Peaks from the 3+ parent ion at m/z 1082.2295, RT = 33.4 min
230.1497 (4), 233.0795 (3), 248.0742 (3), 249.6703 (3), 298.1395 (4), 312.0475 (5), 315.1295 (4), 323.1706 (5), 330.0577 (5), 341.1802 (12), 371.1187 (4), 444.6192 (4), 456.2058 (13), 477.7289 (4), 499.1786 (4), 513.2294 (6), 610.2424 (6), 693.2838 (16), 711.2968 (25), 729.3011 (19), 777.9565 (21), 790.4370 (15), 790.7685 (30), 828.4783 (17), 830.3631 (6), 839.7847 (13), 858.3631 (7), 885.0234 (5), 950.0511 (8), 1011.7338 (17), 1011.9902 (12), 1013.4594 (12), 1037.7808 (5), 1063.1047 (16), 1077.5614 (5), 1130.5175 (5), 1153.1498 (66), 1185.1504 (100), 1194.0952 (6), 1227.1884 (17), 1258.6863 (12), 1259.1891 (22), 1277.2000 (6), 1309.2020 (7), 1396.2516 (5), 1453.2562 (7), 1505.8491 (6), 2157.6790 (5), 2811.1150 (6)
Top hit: [Formyl]-LAQDGDTFPM[Oxidation]GGLEITPIALTGRLPGAVAYR (0.40)
Precursor neutral mass: 3243.667 Da
What each peak is: y23++ at 1185.1504, y23-CH4SO++ at 1153.1498, b7-H2O at 711.2968, y24++ 13C at 1259.1891, y15++ at 777.9565, b7 at 729.3011, y16++ at 828.4783, y21++ at 1063.1047, b4 at 456.2058, y24++ at 1258.6863, b3 at 341.1802, y25++ at 1309.2020, b8-H2O at 858.3631, y25-CH4SO++ at 1277.2000, b5 at 513.2294, b6-H2O at 610.2424, y17++ at 885.0234, b3-H2O at 323.1706, internal-AQD at 315.1295

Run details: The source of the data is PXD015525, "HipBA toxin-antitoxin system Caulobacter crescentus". Sample origin: Caulobacter vibrioides NA1000. Recorded for this sample: strain: NA1000; material: cells; genotype: wild type; time: exponential phase; medium: PYE; extract: SCX fraction, IMAC phosphopeptide enrichment. The digesting enzyme was trypsin. Setup: Q Exactive, HCD.